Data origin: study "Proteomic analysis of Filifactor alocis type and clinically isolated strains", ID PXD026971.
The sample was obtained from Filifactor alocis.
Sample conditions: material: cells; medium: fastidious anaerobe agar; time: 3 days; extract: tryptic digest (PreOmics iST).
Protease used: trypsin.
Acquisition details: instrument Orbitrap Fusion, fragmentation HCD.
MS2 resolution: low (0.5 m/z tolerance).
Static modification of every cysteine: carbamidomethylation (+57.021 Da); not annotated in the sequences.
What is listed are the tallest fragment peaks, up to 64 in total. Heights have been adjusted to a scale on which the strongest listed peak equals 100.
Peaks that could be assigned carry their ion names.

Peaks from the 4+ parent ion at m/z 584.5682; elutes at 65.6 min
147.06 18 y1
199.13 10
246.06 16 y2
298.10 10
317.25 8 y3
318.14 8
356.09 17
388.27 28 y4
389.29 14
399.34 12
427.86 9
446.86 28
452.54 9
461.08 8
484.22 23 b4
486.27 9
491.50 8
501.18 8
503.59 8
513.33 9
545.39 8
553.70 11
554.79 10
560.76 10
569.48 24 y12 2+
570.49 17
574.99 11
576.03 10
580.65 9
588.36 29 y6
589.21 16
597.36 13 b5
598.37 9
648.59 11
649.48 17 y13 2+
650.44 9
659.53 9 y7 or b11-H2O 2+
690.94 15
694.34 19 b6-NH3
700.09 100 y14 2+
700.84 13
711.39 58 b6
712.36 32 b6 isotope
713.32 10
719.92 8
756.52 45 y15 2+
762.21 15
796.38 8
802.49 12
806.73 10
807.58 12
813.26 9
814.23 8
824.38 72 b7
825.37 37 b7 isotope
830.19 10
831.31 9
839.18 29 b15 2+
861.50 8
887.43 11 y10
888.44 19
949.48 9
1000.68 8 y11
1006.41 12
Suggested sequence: KPEELNLITCHLGNGASIAAVK
How sure: firm, 99%
Theoretical neutral mass: 2334.2366 Da; Error: +3.0 ppm; Intensity explained: 55%; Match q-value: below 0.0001; Source protein: Acetate kinase (ackA, D6GU68); Position in protein: 198-219; Order taken from the database: K1-E4, G13-G15, S17-I18